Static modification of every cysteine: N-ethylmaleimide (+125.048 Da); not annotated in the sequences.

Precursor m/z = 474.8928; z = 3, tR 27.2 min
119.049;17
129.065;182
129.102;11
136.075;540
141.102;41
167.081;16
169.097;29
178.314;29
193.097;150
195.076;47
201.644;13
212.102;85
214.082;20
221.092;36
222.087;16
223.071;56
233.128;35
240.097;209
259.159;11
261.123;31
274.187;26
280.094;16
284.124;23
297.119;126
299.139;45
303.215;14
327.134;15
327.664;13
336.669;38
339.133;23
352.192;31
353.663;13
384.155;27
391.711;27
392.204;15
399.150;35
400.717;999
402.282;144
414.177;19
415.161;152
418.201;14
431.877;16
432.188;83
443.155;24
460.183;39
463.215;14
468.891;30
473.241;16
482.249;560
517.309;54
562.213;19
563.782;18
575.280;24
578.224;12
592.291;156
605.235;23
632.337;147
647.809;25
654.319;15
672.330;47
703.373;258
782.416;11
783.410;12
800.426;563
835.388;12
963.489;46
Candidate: [-18.0106]-EQGYYPADDVRK
P(correct): 75%
Other contenders: none found
Observed mass: 1421.657 Da
Peaks accounted for: 129.102 = y1-H2O | 136.075 = immonium Y | 141.102 = int. PA-CO | 169.097 = int. PA | 193.097 = int. GY-CO | 201.644 = y3++ | 212.102 = a2 | 221.092 = int. GY | 222.087 = b2-H2O | 223.071 = b2-NH3 | 233.128 = int. YP-CO | 240.097 = b2 | 259.159 = y4++ | 261.123 = int. YP | 280.094 = b3-NH3 | 284.124 = int. PAD | 297.119 = b3 | 299.139 = int. YY-CO | 303.215 = y2 | 327.134 = int. YY | 352.192 = y6++ | 384.155 = int. GYY | 391.711 = y7-H2O++ | 392.204 = y7-NH3++ | 399.150 = int. PADD | 400.717 = y7++ | 402.282 = y3 | 432.188 = a4 | 443.155 = b4-NH3 | 460.183 = b4 | 468.891 = parent-H2O+++ | 473.241 = y8-H2O++ | 482.249 = y8++ | 517.309 = y4 | 563.782 = y9++ | 592.291 = y10++ | 605.235 = b5-H2O | 632.337 = y5 | 647.809 = y11-NH3++ | 654.319 = int. PADDVR | 703.373 = y6 | 782.416 = y7-H2O | 800.426 = y7 | 963.489 = y8

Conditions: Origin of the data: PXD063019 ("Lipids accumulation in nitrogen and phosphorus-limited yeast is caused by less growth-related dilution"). Species in the dataset: Yarrowia lipolytica and Rhodotorula toruloides. The sample was digested using trypsin. The method of fragmentation was HCD.